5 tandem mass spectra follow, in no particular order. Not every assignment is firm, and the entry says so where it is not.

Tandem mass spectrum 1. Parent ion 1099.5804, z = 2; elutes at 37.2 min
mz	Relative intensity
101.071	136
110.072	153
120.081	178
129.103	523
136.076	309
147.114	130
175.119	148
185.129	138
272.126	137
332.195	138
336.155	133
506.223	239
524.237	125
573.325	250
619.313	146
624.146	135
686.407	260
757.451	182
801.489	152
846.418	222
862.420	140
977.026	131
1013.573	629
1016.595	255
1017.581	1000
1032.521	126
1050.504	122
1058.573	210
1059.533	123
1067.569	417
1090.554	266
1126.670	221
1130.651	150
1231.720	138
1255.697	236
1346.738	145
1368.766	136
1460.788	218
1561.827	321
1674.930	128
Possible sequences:
1) TSTYALTNDTLPYALQIANK	99%
Calculated monoisotopic mass: 2197.1267 Da
Fragment ions:
  101.071 imm. Q
  129.103 y1-18
  136.076 imm. Y
  147.114 y1
  185.129 int(AL)
  272.126 b3-18
  332.195 y3
  336.155 int(TYA)
  506.223 b5-18
  524.237 b5
  573.325 y5
  619.313 b6-18
  686.407 y6
  757.451 y7
  1017.581 y9
  1090.554 prec-18^2+
  1130.651 y10
  1231.720 y11
  1346.738 y12
  1460.788 y13
  1561.827 y14
  1674.930 y15

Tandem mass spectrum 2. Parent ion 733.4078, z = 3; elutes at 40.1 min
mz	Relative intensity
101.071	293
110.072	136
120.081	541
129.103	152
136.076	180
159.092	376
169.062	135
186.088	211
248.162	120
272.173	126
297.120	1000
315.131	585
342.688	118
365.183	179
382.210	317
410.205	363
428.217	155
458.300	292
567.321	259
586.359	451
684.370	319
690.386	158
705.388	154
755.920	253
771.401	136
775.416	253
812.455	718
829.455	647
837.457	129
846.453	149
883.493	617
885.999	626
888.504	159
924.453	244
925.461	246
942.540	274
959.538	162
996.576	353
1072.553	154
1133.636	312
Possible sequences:
1) EGQILFTYLHLAPEPQLTK	99%
Calculated monoisotopic mass: 2197.1783 Da
Fragment ions:
  101.071 imm. Q
  110.072 imm. H
  120.081 imm. F
  129.103 y1-18
  136.076 imm. Y
  169.062 b2-18
  186.088 int(GQ)
  248.162 y2
  297.120 b3-18
  315.131 b3
  410.205 b4-18
  428.217 b4
  567.321 y10^2+
  586.359 y5
  690.386 y18^3+
  755.920 y13^2+
  771.401 b7-18
  812.455 y7
  829.455 y14^2+
  846.453 b15-18^2+
  883.493 y8
  885.999 y15^2+
  942.540 y16^2+
  996.576 y9
  1133.636 y10

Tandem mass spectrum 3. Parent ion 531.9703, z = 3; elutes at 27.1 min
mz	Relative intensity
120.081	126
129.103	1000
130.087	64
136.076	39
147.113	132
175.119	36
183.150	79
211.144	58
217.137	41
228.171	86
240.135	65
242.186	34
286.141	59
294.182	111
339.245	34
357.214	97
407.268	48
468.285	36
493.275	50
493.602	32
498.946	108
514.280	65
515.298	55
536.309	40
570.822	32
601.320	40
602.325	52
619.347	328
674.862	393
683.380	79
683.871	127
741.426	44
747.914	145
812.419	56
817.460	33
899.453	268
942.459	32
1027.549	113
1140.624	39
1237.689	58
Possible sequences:
1) VKEPLKSEFELFK	99%
Calculated monoisotopic mass: 1592.8814 Da
Fragment ions:
  120.081 imm. F
  129.103 y1-18
  130.087 y1-17
  147.113 y1
  211.144 b2-17
  228.171 b2
  242.186 int(LK)
  294.182 y2
  357.214 b3
  407.268 y3
  468.285 int(KEPL)
  498.946 y12^3+
  514.280 y8^2+
  536.309 y4
  570.822 y9^2+
  619.347 y10^2+
  674.862 y11-18^2+
  683.380 y5
  683.871 y11^2+
  747.914 y12^2+
  812.419 y6
  899.453 y7
  1027.549 y8
  1140.624 y9
  1237.689 y10

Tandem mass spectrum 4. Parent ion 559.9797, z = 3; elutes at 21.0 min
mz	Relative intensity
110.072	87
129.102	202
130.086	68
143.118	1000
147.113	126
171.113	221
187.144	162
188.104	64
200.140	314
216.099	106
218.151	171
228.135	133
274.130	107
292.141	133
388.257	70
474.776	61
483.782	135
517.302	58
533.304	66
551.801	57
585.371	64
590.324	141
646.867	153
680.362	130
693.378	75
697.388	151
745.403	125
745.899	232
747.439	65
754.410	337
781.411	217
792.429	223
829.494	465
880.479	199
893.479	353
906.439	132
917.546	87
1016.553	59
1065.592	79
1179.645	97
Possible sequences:
1) GLNTLNGKVTYEAVAK	50%
2) GLNTINGKVTYEAVAK	50%
These differ only by I and L, which have the same mass.
Fragment ions for the first candidate:
  129.102 y1-18
  130.086 y1-17
  143.118 a2
  147.113 y1
  171.113 b2
  188.104 int(NT-28)
  200.140 y2-18
  216.099 int(NT)
  218.151 y2
  228.135 int(LN)
  388.257 y4
  517.302 y5
  533.304 y10^2+
  590.324 y11^2+
  646.867 y12^2+
  680.362 y6
  697.388 y13^2+
  745.403 y14-18^2+
  745.899 y14-17^2+
  754.410 y14^2+
  781.411 y7
  880.479 y8
  1065.592 y10
  1179.645 y11

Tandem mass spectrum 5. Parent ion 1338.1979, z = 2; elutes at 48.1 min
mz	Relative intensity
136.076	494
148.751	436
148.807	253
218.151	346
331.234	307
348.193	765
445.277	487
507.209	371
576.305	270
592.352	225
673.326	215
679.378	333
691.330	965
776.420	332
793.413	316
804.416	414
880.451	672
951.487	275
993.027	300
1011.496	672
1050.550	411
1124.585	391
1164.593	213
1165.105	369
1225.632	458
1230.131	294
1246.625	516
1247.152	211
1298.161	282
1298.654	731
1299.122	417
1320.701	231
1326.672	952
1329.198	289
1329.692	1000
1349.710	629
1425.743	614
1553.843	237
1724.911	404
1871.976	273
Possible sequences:
1) LAYLDDIFGNKVTTLMSNSFNIAK	99%
Calculated monoisotopic mass: 2674.3676 Da
Fragment ions:
  136.076 imm. Y
  218.151 y2
  331.234 y3
  348.193 b3
  445.277 y4
  507.209 int(YLDD)
  576.305 b5
  592.352 y5
  673.326 b6-18
  679.378 y6
  691.330 b6
  776.420 b14^2+
  793.413 y7
  804.416 b7
  880.451 y8
  951.487 b8
  993.027 y18^2+
  1011.496 y9
  1050.550 y19^2+
  1124.585 y10
  1164.593 y21^2+
  1225.632 y11
  1326.672 y12
  1329.198 prec-18^2+
  1329.692 prec-17^2+
  1349.710 b12
  1425.743 y13
  1553.843 y14
  1724.911 y16
  1871.976 y17

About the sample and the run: Species in the dataset: Nitratidesulfovibrio vulgaris str. Hildenborough and Methanococcus maripaludis S2. The enzyme used for digestion was trypsin. Fragmentation was carried out by HCD, with Orbitrap Exploris 480 as the instrument.